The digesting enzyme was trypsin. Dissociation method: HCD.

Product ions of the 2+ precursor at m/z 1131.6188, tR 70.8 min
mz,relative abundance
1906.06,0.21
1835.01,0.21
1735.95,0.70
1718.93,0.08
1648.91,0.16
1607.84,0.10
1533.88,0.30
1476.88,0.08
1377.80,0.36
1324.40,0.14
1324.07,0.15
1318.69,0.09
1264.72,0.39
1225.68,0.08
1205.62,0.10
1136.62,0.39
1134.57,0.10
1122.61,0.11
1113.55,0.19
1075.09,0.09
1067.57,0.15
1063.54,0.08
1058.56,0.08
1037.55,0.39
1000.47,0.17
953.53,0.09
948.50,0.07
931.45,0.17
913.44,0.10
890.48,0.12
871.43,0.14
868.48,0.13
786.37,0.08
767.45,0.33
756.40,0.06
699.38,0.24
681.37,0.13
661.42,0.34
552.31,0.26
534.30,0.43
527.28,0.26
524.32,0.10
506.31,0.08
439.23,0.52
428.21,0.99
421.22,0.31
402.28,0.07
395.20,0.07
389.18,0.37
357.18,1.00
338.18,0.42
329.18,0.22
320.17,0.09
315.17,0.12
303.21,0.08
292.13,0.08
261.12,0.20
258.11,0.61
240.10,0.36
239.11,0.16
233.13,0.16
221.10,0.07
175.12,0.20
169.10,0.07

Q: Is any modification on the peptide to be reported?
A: Yes, namely acetylation on the N-terminus.

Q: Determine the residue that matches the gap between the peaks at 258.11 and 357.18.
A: Gap 99.07: valine (V), residue mass 99.07.

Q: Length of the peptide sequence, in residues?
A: It has 21 residues.

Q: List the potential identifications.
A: {"(+42.01)-ASGVAVSDGVIKVFNDMKVRK": "near certain"}

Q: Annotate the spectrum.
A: y2 = 303.21, y3 = 402.28, y5 = 661.42, y7 = 890.48, y8 = 1037.55, y9 = 1136.62, y10 = 1264.72, y11 = 1377.80, y12 = 1476.88, y13 = 1533.88, y13++ = 767.45, y14 = 1648.91, y15 = 1735.95, y15++ = 868.48, y16 = 1835.01, y17 = 1906.06, y17++ = 953.53, y20++ = 1075.09, b3 = 258.11, b4 = 357.18, b5 = 428.21, b6 = 527.28, b9 = 786.37, b13 = 1225.68, b20++ = 1058.56, y15-NH3 = 1718.93, b3-H2O = 240.10, a4 = 329.18, parent-H2O++ = 1122.61, internal SGVA = 315.17

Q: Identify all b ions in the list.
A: b3, b4, b5, b6, b9, b13 and b20.

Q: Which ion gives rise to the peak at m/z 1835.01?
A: It is y16 at m/z 1835.01: the last 16 residues (VSDGVIKVFNDMKVRK), charge 1+.